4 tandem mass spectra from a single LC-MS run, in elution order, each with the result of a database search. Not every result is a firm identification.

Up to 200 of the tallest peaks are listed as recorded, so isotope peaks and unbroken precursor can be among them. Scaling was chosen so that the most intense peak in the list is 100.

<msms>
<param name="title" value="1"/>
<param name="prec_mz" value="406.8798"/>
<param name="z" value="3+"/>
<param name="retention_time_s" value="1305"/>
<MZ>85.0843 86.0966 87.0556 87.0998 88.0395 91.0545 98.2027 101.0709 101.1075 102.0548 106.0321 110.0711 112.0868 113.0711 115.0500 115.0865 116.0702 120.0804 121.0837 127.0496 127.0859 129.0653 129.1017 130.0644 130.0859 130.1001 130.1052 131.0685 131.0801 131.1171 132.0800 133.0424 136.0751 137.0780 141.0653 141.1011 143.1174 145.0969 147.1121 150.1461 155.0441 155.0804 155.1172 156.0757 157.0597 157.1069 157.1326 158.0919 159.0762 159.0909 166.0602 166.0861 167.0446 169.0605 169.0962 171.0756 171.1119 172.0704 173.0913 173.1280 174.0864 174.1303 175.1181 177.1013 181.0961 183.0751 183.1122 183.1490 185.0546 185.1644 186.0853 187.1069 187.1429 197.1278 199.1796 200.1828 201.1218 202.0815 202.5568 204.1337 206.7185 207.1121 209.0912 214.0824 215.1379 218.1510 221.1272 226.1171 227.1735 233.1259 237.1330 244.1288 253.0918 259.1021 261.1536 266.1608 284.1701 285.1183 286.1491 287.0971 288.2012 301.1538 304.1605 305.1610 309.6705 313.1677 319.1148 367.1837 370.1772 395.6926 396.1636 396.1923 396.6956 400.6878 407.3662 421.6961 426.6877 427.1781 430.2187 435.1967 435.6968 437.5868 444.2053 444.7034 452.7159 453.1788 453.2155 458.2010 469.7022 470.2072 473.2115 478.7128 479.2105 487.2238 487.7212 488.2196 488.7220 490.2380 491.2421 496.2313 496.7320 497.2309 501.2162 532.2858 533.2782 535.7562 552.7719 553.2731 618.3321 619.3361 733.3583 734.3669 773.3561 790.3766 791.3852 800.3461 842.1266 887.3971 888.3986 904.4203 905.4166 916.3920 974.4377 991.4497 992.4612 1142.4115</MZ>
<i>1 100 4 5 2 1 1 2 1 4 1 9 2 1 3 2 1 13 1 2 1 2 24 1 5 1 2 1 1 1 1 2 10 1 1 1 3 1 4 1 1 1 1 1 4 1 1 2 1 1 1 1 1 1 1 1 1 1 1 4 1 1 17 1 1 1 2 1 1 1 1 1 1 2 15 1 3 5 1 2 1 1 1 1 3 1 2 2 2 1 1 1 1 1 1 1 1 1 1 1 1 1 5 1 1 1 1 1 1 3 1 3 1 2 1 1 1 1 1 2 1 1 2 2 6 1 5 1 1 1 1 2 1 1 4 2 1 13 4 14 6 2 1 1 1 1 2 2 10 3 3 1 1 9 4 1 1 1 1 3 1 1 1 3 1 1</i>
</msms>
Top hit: LLSNGDKWER selected as M+1
Match confidence: 0.90
Annotation: 86.0966 [imm(L/I)], 87.0556 [imm(N)], 87.0998 [imm(L/I) 13C], 88.0395 [imm(D)], 101.1075 [imm(K)], 102.0548 [imm(E)], 112.0868 [imm(R-NH3)], 157.1069 [y1-H2O], 158.0919 [y1-NH3], 159.0909 [imm(W)], 172.0704 [int(NG)], 173.1280 [int(LS-CO)], 174.0864 [int(SN-CO)], 174.1303 [int(LS-CO) 13C], 175.1181 [y1], 183.1122 [int(LS-H2O)], 199.1796 [a2], 200.1828 [a2 13C], 201.1218 [int(LS)], 202.0815 [int(SN)], 227.1735 [b2], 244.1288 [int(DK)], 259.1021 [int(SNG)], 286.1491 [y2-H2O], 287.0971 [int(NGD)], 301.1538 [y4-NH3++], 304.1605 [y2], 305.1610 [y2 13C], 309.6705 [y4++], 367.1837 [y5++], 395.6926 [y6++], 396.1923 [y6++ 13C], 396.6956 [y6++ 13C2], 444.2053 [y7-NH3++], 444.7034 [y7-NH3++ 13C], 452.7159 [y7++], 453.2155 [y7++ 13C], 473.2115 [y3-NH3], 487.2238 [y8-H2O++], 487.7212 [y8-NH3++], 488.2196 [y8-NH3++ 13C], 488.7220 [y8-NH3++ 13C2], 490.2380 [y3], 491.2421 [y3 13C], 496.2313 [y8++], 496.7320 [y8++ 13C], 497.2309 [y8++ 13C2], 552.7719 [y9++], 553.2731 [y9++ 13C], 618.3321 [y4], 619.3361 [y4 13C], 733.3583 [y5], 734.3669 [y5 13C], 773.3561 [y6-NH3], 790.3766 [y6], 791.3852 [y6 13C], 887.3971 [y7-NH3], 888.3986 [y7-NH3 13C], 904.4203 [y7], 905.4166 [y7 13C], 974.4377 [y8-NH3], 991.4497 [y8], 992.4612 [y8 13C]

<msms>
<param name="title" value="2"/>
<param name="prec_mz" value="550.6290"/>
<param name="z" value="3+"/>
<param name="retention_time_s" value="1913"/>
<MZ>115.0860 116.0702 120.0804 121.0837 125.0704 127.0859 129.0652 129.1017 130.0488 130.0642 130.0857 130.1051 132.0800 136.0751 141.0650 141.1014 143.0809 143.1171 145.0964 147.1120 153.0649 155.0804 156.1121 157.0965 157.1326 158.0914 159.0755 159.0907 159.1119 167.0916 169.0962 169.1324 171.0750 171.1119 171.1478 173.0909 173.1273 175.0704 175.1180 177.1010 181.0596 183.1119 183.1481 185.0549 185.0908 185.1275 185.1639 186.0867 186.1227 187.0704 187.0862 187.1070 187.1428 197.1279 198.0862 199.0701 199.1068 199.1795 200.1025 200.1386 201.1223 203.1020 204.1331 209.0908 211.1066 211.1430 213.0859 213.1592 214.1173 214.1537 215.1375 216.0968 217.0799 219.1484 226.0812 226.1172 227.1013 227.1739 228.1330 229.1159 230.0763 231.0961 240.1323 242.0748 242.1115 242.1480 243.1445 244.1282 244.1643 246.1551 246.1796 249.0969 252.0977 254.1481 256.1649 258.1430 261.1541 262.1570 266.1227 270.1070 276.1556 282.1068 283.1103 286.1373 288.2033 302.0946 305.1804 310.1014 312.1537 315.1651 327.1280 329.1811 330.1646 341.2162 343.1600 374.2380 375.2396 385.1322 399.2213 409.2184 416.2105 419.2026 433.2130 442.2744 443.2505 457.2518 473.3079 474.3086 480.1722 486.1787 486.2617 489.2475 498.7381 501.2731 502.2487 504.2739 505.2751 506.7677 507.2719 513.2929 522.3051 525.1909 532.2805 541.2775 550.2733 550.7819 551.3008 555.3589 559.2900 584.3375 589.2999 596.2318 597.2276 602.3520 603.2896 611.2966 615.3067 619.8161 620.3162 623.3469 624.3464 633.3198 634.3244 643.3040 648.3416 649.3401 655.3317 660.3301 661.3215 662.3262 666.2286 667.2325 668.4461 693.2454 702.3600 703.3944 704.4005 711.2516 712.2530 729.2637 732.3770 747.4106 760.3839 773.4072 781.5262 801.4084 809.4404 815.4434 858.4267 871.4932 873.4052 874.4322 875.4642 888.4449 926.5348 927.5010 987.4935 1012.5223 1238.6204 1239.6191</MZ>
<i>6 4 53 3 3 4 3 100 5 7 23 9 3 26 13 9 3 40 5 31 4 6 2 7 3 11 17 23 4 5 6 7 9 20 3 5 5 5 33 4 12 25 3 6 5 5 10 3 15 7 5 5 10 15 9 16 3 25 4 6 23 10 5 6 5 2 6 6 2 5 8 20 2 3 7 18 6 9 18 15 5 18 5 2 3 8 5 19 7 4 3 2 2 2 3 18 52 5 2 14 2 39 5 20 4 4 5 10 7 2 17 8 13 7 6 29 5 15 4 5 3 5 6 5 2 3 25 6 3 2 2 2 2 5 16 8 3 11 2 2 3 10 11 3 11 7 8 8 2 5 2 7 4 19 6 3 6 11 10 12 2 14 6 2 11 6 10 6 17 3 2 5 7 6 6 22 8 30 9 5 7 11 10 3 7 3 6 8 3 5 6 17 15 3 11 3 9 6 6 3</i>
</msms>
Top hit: unassigned

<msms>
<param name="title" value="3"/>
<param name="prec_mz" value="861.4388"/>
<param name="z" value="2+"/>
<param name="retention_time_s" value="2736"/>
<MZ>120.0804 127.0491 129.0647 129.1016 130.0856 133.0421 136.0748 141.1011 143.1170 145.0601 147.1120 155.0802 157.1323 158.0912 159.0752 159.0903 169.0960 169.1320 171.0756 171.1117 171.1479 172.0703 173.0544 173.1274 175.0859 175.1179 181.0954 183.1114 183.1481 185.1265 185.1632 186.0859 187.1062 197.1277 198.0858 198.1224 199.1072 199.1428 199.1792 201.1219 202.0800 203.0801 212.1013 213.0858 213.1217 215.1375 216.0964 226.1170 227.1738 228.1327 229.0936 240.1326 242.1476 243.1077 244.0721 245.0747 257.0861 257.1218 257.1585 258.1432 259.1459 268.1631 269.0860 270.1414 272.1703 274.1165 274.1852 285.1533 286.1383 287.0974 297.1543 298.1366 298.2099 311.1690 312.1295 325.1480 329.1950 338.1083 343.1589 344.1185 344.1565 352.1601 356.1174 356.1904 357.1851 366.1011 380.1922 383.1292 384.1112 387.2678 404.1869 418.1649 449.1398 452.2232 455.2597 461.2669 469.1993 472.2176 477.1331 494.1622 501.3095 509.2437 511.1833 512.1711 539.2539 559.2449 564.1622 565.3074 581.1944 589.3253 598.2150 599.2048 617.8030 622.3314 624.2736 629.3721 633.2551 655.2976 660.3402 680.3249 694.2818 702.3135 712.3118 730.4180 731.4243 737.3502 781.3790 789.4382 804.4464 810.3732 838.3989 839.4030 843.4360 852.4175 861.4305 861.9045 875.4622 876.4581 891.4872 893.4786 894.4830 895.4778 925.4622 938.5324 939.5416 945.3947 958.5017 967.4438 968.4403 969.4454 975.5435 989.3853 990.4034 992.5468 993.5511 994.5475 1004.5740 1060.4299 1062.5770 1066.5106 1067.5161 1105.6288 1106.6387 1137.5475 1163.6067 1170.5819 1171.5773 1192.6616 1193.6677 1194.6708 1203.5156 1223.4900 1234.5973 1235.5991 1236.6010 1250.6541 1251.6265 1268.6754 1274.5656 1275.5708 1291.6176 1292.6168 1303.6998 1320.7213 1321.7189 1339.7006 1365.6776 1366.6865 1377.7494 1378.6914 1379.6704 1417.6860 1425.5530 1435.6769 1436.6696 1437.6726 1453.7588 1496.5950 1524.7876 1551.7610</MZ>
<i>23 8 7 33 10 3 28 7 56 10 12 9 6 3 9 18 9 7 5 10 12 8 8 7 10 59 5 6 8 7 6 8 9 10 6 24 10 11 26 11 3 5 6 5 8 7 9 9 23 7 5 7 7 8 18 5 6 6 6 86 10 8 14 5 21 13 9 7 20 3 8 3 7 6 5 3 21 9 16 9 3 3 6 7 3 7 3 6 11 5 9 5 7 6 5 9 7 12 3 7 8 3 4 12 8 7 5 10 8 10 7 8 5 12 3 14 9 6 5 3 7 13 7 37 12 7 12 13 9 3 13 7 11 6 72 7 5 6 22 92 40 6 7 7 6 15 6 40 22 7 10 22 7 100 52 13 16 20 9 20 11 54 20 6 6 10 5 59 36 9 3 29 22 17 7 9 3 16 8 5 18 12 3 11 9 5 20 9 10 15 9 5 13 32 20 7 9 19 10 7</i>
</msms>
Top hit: DGNGGQSIVYTQNLVR selected as M+1
Match confidence: 0.99
Annotation: 136.0748 [imm(Y)], 145.0601 [a2], 158.0912 [y1-NH3], 173.0544 [b2], 175.1179 [y1], 229.0936 [int(GNG)], 243.1077 [int(GGQ)], 257.1585 [y2-NH3], 269.0860 [b3-H2O], 274.1852 [y2], 287.0974 [b3], 344.1185 [b4], 344.1565 [int(TQN)], 356.1904 [int(QNL)], 383.1292 [b5-H2O], 384.1112 [b5-NH3], 387.2678 [y3], 455.2597 [int(QNLV)], 501.3095 [y4], 511.1833 [b6-H2O], 512.1711 [b6-NH3], 598.2150 [b7-H2O], 599.2048 [b7-NH3], 629.3721 [y5], 730.4180 [y6], 731.4243 [y6 13C], 810.3732 [b9-H2O], 852.4175 [precursor-NH3++], 875.4622 [y7-H2O], 876.4581 [y7-NH3], 893.4786 [y7], 894.4830 [y7 13C], 992.5468 [y8], 993.5511 [y8 13C], 994.5475 [y8 13C2], 1105.6288 [y9], 1106.6387 [y9 13C], 1192.6616 [y10], 1193.6677 [y10 13C], 1194.6708 [y10 13C2], 1203.5156 [b12-NH3], 1303.6998 [y11-NH3], 1320.7213 [y11], 1321.7189 [y11 13C], 1377.7494 [y12]

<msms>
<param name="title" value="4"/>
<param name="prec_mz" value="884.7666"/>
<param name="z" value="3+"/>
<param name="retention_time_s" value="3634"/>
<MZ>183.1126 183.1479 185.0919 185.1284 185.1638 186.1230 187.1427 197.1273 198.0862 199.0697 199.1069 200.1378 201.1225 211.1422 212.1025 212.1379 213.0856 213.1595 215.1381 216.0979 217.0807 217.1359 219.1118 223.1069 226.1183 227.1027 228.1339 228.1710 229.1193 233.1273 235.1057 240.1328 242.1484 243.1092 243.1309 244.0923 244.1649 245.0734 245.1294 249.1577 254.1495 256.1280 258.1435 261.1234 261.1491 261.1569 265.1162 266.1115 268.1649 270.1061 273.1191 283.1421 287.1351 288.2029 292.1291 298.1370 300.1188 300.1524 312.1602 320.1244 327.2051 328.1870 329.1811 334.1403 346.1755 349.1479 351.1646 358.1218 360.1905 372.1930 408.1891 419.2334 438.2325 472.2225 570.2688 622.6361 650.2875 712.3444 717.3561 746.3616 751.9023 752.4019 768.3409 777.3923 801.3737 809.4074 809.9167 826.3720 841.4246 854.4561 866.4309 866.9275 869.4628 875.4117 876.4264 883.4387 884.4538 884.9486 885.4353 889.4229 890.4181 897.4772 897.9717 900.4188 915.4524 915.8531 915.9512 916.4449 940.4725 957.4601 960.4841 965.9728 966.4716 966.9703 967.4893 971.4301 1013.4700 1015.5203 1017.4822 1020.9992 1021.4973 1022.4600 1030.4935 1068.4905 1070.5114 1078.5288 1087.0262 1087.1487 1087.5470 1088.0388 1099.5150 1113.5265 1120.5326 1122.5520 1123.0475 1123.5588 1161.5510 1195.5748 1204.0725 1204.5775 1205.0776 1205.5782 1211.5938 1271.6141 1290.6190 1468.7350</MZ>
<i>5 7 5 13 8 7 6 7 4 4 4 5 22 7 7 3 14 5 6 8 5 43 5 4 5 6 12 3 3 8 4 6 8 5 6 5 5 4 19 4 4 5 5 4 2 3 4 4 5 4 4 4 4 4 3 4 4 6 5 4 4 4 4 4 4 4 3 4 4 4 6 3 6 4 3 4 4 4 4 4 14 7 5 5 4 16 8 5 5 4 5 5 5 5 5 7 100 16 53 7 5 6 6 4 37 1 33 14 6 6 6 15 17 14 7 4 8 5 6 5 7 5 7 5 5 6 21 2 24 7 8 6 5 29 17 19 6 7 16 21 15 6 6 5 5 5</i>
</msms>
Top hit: MIYANQTPDDILC(+57.02)REELETLAR selected as M+1
Match confidence: 0.90
Annotation: 217.1359 [a2], 245.1294 [b2], 349.1479 [int(YAN)], 408.1891 [b3], 751.9023 [y12++], 752.4019 [y12++ 13C], 809.4074 [y13++], 915.4524 [y15++], 915.9512 [y15++ 13C], 916.4449 [y15++ 13C2], 957.4601 [y16-NH3++], 960.4841 [y8], 965.9728 [y16++], 966.4716 [y16++ 13C], 966.9703 [y16++ 13C2], 1020.9992 [y17-H2O++], 1021.4973 [y17-NH3++], 1078.5288 [y18-NH3++], 1087.0262 [y18++], 1113.5265 [y19-H2O++], 1122.5520 [y19++], 1123.0475 [y19++ 13C], 1123.5588 [y19++ 13C2], 1195.5748 [y20-NH3++], 1204.0725 [y20++], 1204.5775 [y20++ 13C], 1205.0776 [y20++ 13C2], 1205.5782 [y20++ 13C3]

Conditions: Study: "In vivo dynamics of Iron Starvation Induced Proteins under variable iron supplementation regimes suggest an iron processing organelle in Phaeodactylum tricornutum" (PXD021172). This one is from Phaeodactylum tricornutum. Sample conditions: material: cells. Enzyme: trypsin. Analysis was carried out on Q Exactive Plus.